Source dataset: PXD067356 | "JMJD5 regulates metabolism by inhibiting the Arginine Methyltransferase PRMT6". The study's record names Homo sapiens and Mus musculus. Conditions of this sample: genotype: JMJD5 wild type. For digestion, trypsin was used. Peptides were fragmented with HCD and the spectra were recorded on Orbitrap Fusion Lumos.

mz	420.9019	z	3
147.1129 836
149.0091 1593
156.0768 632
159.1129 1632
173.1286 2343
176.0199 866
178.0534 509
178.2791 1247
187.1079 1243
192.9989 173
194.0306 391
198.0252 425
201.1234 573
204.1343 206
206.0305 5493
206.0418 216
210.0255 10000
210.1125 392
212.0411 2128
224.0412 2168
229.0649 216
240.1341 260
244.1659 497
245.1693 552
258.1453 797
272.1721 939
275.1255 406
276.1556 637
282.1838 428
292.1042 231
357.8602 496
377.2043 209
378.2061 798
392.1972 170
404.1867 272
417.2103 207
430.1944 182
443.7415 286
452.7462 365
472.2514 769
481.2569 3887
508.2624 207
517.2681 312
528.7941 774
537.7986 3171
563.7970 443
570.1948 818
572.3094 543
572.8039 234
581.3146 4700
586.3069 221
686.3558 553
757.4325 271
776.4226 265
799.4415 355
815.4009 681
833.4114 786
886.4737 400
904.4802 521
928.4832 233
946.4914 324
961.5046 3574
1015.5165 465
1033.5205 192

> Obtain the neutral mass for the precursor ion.
Multiplying (m/z − 1.00728) by 3 gives a neutral mass of 1259.684 Da.

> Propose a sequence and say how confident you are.
#1 VSLGGASRKEEK, 99%

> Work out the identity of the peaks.
* 147.1129 = y1
* 159.1129 = a2
* 187.1079 = b2
* 258.1453 = y2-H2O
* 276.1556 = y2
* 282.1838 = b3-H2O
* 443.7415 = y8-H2O^2
* 452.7462 = y8^2
* 472.2514 = y9-H2O^2
* 481.2569 = y9^2
* 528.7941 = y10-H2O^2
* 537.7986 = y10^2
* 572.3094 = b7
* 572.8039 = y11-NH3^2
* 581.3146 = y11^2
* 776.4226 = y6
* 886.4737 = y8-H2O
* 904.4802 = y8
* 961.5046 = y9

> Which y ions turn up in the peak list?
y1, y2, y6, y8, y9, y10 and y11.

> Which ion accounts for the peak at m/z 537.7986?
m/z 537.7986 is y10^2: the last 10 residues (LGGASRKEEK), charge 2+.

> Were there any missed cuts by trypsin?
2 in total, after R8 and K9.